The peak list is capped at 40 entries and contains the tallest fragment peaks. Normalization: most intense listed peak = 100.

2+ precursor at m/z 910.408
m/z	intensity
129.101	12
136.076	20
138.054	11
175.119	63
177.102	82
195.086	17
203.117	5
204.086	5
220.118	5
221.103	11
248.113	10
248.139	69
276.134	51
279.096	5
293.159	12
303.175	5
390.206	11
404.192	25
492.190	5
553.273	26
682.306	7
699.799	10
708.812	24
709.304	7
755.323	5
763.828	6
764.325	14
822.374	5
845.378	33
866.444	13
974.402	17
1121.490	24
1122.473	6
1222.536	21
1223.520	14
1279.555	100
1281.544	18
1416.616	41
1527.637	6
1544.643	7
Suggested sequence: (cam)-FAQHGTFEYEYSQR
Confidence: medium
Other candidates: none found
Fragment assignments:
129.101	12	?
136.076	20	Y immonium
138.054	11	?
175.119	63	y1
177.102	82	a1
195.086	17	int. HG
203.117	5	?
204.086	5	?
220.118	5	?
221.103	11	?
248.113	10	?
248.139	69	a2
276.134	51	b2
279.096	5	?
293.159	12	?
303.175	5	y2
390.206	11	y3
404.192	25	b3
492.190	5	?
553.273	26	y4
682.306	7	?
699.799	10	y11-18(2+)
708.812	24	y11(2+)
709.304	7	?
755.323	5	?
763.828	6	y12-18(2+)
764.325	14	y12-17(2+)
822.374	5	?
845.378	33	y6
866.444	13	?
974.402	17	?
1121.490	24	y8
1122.473	6	?
1222.536	21	y9
1223.520	14	?
1279.555	100	y10
1281.544	18	?
1416.616	41	y11
1527.637	6	y12-17
1544.643	7	?

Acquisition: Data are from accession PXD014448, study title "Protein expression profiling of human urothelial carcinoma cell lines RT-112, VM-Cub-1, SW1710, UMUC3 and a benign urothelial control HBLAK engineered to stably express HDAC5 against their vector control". This sample is of Homo sapiens origin. Protein digestion was performed with trypsin. Setup: Q Exactive, HCD.